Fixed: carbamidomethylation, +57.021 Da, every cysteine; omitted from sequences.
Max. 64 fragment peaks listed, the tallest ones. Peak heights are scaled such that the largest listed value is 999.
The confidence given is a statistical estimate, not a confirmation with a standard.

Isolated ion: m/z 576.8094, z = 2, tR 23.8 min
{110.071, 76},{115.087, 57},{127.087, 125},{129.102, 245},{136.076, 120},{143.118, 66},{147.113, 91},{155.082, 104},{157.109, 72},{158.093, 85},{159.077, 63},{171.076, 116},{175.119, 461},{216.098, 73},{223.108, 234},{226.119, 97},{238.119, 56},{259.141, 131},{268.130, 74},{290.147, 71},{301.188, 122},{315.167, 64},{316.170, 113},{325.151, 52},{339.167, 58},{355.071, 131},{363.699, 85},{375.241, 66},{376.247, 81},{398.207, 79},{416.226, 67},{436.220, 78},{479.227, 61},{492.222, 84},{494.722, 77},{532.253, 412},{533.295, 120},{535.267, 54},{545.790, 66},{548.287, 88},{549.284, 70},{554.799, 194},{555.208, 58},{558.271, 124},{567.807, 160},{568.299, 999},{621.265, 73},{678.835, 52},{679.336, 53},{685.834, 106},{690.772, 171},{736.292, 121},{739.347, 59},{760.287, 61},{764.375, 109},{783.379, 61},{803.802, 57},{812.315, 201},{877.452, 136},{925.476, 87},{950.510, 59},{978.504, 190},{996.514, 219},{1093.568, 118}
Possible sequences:
1) RAGYQSTLTR	99%
Formula: C48H81N17O16
Mass error: -0.4 ppm
Share of listed intensity explained: 36%
Backbone bonds with an ion: 5 of 9
Protein match: Fibrillin-1 (FBN1, P35555)
Protein positions: 516-525
Identified fragments: 136.076 = imm. Y | 157.109 = y1-H2O | 158.093 = y1-NH3 | 175.119 = y1 | 259.141 = y2-NH3 | 567.807 = precursor-H2O++ | 568.299 = precursor-NH3++ | 764.375 = b7 | 877.452 = b8 | 925.476 = y8 | 950.510 = a9 | 978.504 = b9 | 996.514 = y9

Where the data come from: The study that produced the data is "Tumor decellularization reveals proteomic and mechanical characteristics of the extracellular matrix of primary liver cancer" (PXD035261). Source organism: Homo sapiens. The peptides come from proteins digested with trypsin. These are HCD spectra acquired on Orbitrap Fusion Lumos.